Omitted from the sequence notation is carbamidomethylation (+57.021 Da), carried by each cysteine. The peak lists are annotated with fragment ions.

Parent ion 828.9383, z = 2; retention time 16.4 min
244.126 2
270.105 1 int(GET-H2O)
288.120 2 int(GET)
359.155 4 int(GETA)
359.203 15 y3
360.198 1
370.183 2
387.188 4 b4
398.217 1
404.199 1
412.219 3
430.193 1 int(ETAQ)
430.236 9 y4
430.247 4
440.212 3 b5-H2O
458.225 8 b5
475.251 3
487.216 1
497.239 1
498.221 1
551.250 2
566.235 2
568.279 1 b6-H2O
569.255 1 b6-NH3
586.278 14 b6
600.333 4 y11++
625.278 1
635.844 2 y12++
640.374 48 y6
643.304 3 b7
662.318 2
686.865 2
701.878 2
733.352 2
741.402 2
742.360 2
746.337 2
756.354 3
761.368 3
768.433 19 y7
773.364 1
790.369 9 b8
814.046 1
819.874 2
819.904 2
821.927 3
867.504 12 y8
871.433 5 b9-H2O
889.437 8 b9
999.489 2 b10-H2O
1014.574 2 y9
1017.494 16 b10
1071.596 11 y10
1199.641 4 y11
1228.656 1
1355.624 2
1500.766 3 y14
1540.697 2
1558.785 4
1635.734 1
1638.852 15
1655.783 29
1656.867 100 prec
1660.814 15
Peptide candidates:
1. VGETAQGFVQPLAPSR | 0.99
PTMs: none
Chemical formula: C73H117N21O23
Intensity explained: 72%
Bond coverage: 10 of 15
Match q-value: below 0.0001
Species: Akkermansia muciniphila
Order not fixed by the main ion series: V1-G2, E3-T4, P11-L12, P14-R16

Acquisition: Biological source: Akkermansia muciniphila ATCC BAA-835. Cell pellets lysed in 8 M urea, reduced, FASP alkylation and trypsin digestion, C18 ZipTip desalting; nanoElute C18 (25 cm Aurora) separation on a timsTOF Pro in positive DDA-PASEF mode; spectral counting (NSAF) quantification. Conditions of this sample: strain: ATCC BAA-835; treatment: monoculture; medium: BHI base medium; material: cell pellet; time: 24 h. The proteins had been digested by trypsin. The measurements were made on timsTOF Pro.